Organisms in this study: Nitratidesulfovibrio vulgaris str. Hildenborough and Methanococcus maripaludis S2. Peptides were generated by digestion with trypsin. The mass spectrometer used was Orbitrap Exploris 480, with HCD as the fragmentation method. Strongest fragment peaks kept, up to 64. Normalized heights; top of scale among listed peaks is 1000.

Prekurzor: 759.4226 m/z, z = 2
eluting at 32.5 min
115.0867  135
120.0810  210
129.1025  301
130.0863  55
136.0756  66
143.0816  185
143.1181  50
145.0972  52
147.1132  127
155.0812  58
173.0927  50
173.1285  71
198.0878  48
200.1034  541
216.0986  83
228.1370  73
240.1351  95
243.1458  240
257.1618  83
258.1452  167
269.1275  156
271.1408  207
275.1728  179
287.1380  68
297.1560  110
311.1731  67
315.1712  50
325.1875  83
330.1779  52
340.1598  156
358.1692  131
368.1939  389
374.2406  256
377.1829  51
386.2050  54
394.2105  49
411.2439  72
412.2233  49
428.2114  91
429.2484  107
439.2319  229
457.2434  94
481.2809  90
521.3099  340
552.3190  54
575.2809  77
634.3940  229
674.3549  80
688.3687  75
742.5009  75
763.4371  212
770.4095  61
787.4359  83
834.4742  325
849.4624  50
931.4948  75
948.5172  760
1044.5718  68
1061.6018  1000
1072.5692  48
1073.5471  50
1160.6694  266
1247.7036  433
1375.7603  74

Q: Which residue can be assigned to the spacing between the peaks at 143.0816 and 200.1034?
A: The spacing of 57.0218 matches glycine (G), whose residue mass is 57.0215.

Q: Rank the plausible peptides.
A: AAGASVLNAELFVQK
Match probability: 99%

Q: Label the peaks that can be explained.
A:
115.09 → a2
120.08 → imm F
129.10 → y1-H2O
130.09 → y1-NH3
143.08 → b2
147.11 → y1
198.09 → int. GAS-H2O
200.10 → b3
216.10 → int. GAS
228.14 → int. LN
243.15 → a4
257.16 → y2-H2O
258.15 → y2-NH3
271.14 → b4
275.17 → y2
287.14 → int. AGAS
330.18 → a5
340.16 → b5-H2O
358.17 → b5
374.24 → y3
429.25 → a6
439.23 → b6-H2O
457.24 → b6
521.31 → y4
552.32 → b7-H2O
634.39 → y5
763.44 → y6
834.47 → y7
931.49 → y8-NH3
948.52 → y8
1044.57 → y9-NH3
1061.60 → y9
1160.67 → y10
1247.70 → y11
1375.76 → y13

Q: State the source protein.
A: Aspartate-semialdehyde dehydrogenase (asd, Q6LXG0, Methanococcus maripaludis), residues 332 to 346.

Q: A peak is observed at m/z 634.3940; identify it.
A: The ion y5 accounts for m/z 634.3940: the last 5 residues (LFVQK), charge 1+.

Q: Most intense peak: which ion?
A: At m/z 1061.6018 the ion is y9, which denotes the last 9 residues (LNAELFVQK), charge 1+.

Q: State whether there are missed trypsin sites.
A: No missed sites.